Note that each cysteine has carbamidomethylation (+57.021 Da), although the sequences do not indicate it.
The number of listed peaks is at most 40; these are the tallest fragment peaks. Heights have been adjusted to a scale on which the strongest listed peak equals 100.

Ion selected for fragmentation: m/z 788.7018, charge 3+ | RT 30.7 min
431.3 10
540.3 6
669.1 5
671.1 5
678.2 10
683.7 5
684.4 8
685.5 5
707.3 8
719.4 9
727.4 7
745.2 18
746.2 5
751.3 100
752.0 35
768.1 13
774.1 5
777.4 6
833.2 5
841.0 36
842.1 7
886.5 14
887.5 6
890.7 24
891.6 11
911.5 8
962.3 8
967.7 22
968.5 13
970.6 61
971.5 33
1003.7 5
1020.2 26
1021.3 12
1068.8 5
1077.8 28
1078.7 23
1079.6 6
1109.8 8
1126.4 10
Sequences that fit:
  LPDVCVVQVCDHMQHDQGVK, probability 99%
Modifications: only the fixed ones
Elemental formula: C98H158N30O32S3
Precursor error: +0.6 ppm
Share of listed intensity explained: 60%
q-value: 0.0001
From protein: Potassium voltage-gated channel, putative (Tb10.61.0090, Q387P8)
Protein positions: 123-142
Neutral mass: 2363.084 Da
Peak labels:
- y19(3+), 751.3
- y16(2+), 970.6
- y14(2+), 841.0
- y18(2+), 1077.8
- y17(2+), 1020.2
- y15(2+), 890.7
- b16(2+), 967.7
- y19(2+), 1126.4
- y11(2+), 678.2
- y4, 431.3
- b18(3+), 707.3
- b8, 911.5
- b19(2+), 1109.8
- b6, 684.4
- y12(2+), 727.4
- y9(2+), 540.3
- b13(2+), 777.4

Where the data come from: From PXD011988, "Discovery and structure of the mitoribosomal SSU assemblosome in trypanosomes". Taxonomy: Trypanosoma brucei brucei TREU927. Affinity-purified small subunit assembly intermediate of the Trypanosoma brucei mitochondrial ribosome was analysed by LC-MS/MS to inventory mitoribosomal proteins and maturation factors. The inventory supported a cryo-EM structure. No comparison groups are designed. Recorded for this sample: strain: TREU927; material: affinity-purified mitoribosomal small subunit assembly intermediate. Proteins were subjected to digestion with trypsin. Instrument of acquisition: LTQ Orbitrap Elite. Low-resolution MS/MS; allow 0.5 m/z on fragment masses.